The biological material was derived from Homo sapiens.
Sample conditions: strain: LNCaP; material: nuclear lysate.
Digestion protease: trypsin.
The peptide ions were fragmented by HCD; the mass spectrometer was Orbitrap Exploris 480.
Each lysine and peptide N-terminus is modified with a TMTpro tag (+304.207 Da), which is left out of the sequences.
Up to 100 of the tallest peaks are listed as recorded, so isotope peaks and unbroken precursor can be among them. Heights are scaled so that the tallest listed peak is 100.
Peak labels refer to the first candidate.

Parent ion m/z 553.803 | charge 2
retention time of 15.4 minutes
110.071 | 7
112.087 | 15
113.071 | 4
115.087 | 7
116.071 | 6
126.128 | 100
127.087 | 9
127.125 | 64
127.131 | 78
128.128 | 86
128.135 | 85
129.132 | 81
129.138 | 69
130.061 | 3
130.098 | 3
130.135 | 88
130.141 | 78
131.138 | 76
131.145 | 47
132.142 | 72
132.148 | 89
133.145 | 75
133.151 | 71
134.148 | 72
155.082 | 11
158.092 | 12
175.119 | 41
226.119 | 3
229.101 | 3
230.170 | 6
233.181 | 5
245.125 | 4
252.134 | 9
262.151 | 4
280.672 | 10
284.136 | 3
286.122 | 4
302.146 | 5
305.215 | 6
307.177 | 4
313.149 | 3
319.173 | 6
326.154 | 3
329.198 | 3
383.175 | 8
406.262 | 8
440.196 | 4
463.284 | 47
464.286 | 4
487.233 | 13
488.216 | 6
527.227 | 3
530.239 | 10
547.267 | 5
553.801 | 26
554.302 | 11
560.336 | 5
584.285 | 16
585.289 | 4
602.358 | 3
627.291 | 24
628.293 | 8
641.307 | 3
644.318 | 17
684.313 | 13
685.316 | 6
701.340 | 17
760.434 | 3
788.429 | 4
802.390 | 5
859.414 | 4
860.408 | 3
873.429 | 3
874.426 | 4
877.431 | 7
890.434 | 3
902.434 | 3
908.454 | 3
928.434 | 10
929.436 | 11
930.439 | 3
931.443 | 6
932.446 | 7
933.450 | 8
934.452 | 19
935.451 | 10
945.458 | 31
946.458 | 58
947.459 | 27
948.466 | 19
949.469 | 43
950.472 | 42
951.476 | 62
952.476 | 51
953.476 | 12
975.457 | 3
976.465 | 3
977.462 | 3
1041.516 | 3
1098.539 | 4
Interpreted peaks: 175.119 y1 +R | 262.151 y2 +S | 319.173 y3 +G | 547.267 y5 +PM | 644.318 y6 +P | 701.340 y7 +G | 406.262 b1 +T | 463.284 b2 +G | 560.336 b3 +P | 788.429 b5 +PM | 158.092 y1-NH3 | 245.125 y2-NH3 | 302.146 y3-NH3 | 530.239 y5-NH3 | 627.291 y6-NH3 | 684.313 y7-NH3 | 760.434 a5 | 553.801 p++ | 252.134 GPP internal | 286.122 PMG internal | 326.154 PPM internal | 383.175 GPPM internal | 112.087 R-NH3 immonium | 305.215 tag ion | 126.128 reporter ion | 127.125 reporter ion | 127.131 reporter ion | 128.128 reporter ion | 128.135 reporter ion | 129.132 reporter ion | 129.138 reporter ion | 130.135 reporter ion | 130.141 reporter ion | 131.138 reporter ion | 131.145 reporter ion | 132.142 reporter ion | 132.148 reporter ion | 133.145 reporter ion | 133.151 reporter ion | 134.148 reporter ion | 464.286 b2 iso1 | 554.302 p++ iso1 | 628.293 y6-NH3 iso1 | 685.316 y7-NH3 iso1
Suggested sequence: TGPPMGSR - 0.99
Mods: only the fixed ones
Formula: C40[13C]7H80N12[15N]2O14S
Monoisotopic mass: 1105.5875 Da
Explained intensity: 72%
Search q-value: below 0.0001
Protein's organism: Homo sapiens
Measured neutral mass: 1105.591 Da
Stretches of unproven order: P4-M5